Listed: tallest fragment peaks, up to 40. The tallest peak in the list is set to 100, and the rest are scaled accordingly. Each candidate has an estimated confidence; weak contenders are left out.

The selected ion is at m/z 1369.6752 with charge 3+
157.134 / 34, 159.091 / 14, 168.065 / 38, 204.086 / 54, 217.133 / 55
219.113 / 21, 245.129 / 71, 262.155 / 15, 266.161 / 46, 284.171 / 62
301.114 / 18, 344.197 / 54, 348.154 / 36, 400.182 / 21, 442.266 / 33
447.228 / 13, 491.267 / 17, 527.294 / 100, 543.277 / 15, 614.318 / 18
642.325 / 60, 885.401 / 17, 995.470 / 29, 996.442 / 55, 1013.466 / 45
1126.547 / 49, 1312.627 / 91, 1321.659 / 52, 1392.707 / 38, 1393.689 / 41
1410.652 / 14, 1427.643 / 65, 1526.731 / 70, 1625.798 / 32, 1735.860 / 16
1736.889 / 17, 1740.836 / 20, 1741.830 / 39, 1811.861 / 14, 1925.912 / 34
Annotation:
527.294  y5
1312.627  y11
245.129  internal-PF
1526.731  y13
1427.643  y12
284.171  y2
642.325  y6
217.133  internal-PF-CO
996.442  y9-NH3
344.197  internal-PFV
1321.659  b12
1126.547  y10
266.161  y2-H2O
1013.466  y9
1393.689  y25++
1741.830  y15 13C
1392.707  b13
348.154  internal-FAE
1925.912  y17
157.134  a2
442.266  b4
1625.798  y14
995.470  y9-H2O
219.113  internal-FA
400.182  internal-VNAD
1740.836  y15
614.318  b6
301.114  internal-NAD
491.267  internal-PFVF
885.401  y8
1735.860  b16
159.091  imm W
1811.861  y16
1410.652  y12-NH3
Best match: AIKEGDLSTKYDAPFVFAEVNADVVDWIQQDDGSVHK
Probability: 0.99
Next best: none found
Modified residues: none | Protein match: Protein-glutamine gamma-glutamyltransferase 2 (TGM2, P21980) | Neutral mass: 4106.004 Da | Residues the ladder does not order: A1-E4, G5-D6, L7-D12, P14-V16, F17-V20, Q30-D31, G33-V35, H36-K37

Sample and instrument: The sample was prepared from Homo sapiens. The sample: clinical group: healthy. The enzyme used for digestion was trypsin. The instrument in this experiment was Q Exactive; ions were fragmented by HCD.